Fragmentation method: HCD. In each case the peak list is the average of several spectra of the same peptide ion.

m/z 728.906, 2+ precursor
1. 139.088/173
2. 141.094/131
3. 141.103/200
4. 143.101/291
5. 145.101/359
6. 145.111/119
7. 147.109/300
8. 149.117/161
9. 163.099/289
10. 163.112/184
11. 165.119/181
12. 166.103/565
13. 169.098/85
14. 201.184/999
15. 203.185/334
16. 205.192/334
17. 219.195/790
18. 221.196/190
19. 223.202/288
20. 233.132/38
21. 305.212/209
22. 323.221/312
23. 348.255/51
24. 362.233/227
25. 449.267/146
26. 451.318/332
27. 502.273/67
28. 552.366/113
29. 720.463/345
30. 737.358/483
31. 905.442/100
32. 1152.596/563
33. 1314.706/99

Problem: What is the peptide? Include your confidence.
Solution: (itraq8)-GSC(cam)QPATK(itraq8), confident, 99%

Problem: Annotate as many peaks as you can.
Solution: 305.212 [tag ion], 362.233 [b1], 449.267 [b2], 451.318 [y1], 552.366 [y2], 720.463 [y4], 737.358 [b4], 905.442 [b6]

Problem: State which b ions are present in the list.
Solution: b1, b2, b4 and b6.

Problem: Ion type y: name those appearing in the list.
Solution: y1, y2 and y4.